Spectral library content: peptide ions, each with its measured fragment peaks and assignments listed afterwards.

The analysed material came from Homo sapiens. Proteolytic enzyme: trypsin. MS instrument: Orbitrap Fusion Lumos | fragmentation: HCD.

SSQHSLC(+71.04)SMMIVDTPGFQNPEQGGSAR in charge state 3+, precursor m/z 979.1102
1344.627 (100) y13
801.386 (66) y8
1163.466 (47) b10
927.019 (45)
672.819 (40) y13(2+)
915.429 (39) y9
1032.426 (29) b9
1276.551 (29) b11
1247.573 (26) y12
1342.745 (25)
1560.698 (21) y15
1043.484 (21) y10
447.231 (19) y5
1445.672 (18) y14
1014.414 (17) b9-H2O
511.288 (14)
1375.615 (14) b12
544.248 (13) internal PGFQN
527.223 (12) b5
575.292 (11) y6
430.208 (11) y5-NH3
1659.757 (10) y16
901.385 (10) b8
516.718 (10) b9(2+)
814.353 (10) b7
1591.690 (10) b14
1490.647 (10) b13
622.291 (9) b6-H2O
217.081 (9) internal DT
995.456 (9)
582.235 (8) b10(2+)
1327.608 (8) y13-NH3
1413.767 (8)
796.353 (8) b14(2+)
316.151 (8) internal VDT
856.507 (8)
1190.555 (7) y11
1470.702 (7)
1307.630 (7)
957.545 (7)
1543.713 (7) y15-H2O+i
640.308 (7) b6
723.341 (7) y14(2+)
175.119 (7) y1
1256.609 (7)
1544.744 (6)
1026.467 (6) y10-NH3
1236.587 (6)
1249.554 (6)
1191.542 (6)
440.189 (6) b4
1401.647 (6)
1127.639 (5)
1542.703 (5) y15-H2O
704.328 (5) y7
1108.554 (5)
1573.671 (5) b14-H2O
925.430 (5)
664.308 (5) y13-NH3(2+)
883.371 (5) b8-H2O
1004.423 (5) a9
478.716 (5)
1135.452 (5)
302.149 (5) internal PGF
Probability correct: 0.90